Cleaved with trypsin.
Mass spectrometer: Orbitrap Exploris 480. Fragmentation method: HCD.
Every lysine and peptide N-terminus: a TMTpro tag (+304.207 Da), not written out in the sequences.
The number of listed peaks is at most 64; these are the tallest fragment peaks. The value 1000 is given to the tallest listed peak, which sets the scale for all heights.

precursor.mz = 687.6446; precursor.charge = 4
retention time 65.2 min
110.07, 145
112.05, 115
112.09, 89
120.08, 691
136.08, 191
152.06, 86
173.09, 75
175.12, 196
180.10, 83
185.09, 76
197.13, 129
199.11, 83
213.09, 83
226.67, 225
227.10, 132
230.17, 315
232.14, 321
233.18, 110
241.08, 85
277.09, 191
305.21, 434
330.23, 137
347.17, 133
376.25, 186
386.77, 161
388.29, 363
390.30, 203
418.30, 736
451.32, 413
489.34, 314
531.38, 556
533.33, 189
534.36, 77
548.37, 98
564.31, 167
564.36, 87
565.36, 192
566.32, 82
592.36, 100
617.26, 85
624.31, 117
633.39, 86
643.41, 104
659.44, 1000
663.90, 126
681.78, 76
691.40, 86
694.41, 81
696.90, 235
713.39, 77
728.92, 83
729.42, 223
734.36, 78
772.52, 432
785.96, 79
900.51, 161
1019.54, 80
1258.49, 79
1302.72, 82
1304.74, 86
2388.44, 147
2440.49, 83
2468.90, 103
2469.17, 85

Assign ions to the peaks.
- 451.32: y1
- 565.36: y2
- 694.41: y3
- 663.90: y6²⁺
- 729.42: y7²⁺
- 785.96: y8²⁺
- 418.30: b1
- 531.38: b2
- 659.44: b3
- 772.52: b4
- 390.30: a1
- 633.39: int. AEK
- 691.40: int. EKE
- 305.21: intact tag

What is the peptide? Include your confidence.
- LIQLM(ox)EEIMAEKENK: 98%

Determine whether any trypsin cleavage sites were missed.
Missed after K12; count 1.

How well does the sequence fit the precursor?
The deviation from the calculated m/z of 687.6430 is +2.3 ppm.

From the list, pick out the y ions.
y1, y2, y3, y6, y7 and y8.

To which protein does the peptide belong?
Probable ATP-dependent RNA helicase DDX17 (DDX17, Q92841), residues 406 to 420.